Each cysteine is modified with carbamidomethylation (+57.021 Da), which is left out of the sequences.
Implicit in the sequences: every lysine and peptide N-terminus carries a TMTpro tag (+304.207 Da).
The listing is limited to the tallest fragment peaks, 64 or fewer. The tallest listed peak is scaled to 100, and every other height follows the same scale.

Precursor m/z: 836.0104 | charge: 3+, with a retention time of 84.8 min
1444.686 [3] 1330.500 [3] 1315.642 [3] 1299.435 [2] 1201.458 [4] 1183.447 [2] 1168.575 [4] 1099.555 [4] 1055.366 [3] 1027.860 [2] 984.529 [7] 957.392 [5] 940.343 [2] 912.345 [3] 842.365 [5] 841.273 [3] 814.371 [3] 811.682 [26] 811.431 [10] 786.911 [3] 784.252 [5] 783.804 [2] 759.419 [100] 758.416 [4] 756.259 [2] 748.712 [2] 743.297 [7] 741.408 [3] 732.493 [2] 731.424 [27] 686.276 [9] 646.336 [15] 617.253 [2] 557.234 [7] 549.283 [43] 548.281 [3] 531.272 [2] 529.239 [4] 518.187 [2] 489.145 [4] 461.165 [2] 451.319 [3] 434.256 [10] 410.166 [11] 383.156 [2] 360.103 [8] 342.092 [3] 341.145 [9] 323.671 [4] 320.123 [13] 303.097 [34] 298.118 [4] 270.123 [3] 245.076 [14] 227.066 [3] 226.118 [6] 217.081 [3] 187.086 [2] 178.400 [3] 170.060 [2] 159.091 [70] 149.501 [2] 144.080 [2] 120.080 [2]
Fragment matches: 320.123 is y2 +WD, 434.256 is b1 +E, 549.283 is b2 +D, 646.336 is b3 +P, 759.419 is b4 +L, 984.529 is b6 +PQ, 1099.555 is b7 +D, 531.272 is b2-H2O, 741.408 is b4-H2O, 1168.575 is b8-H3PO4, 1315.642 is b9-H3PO4, 1444.686 is b10-H3PO4, 731.424 is a4, 217.081 is int DE-CO, 226.118 is int PQ, 227.066 is int DE-H2O, 245.076 is int DE, 341.145 is int PQD, 342.092 is int DED-H2O, 360.103 is int DED, 489.145 is int DEDE, 784.252 is int PQDS[Phospho]FE, 120.080 is imm. F, 159.091 is imm. W
ID: EDPLPQDS[Phospho]FEGVDEDEWD [almost certain, 99%]
Modified residues: phosphorylation on S8
Explained intensity: 65%
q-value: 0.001
Neutral mass: 2505.009 Da
Order not shown by the fragments: P5-Q6, S8-E16, W17-D18

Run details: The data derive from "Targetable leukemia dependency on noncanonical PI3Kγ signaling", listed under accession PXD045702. The sample under study is from Homo sapiens. Urea lysis, reduction/alkylation, LysC/trypsin digestion, TMTpro-18plex labelling, Fe-NTA phosphopeptide enrichment (mini-phos), StageTip desalting; nanoLC on Accucore C18 column, Orbitrap Fusion Lumos with FAIMSpro, high-resolution MS2. The sample: extract: phosphopeptide enrichment (Fe-NTA). Proteins were cut into peptides with trypsin. Fragmentation by HCD; spectra measured on Orbitrap Fusion Lumos.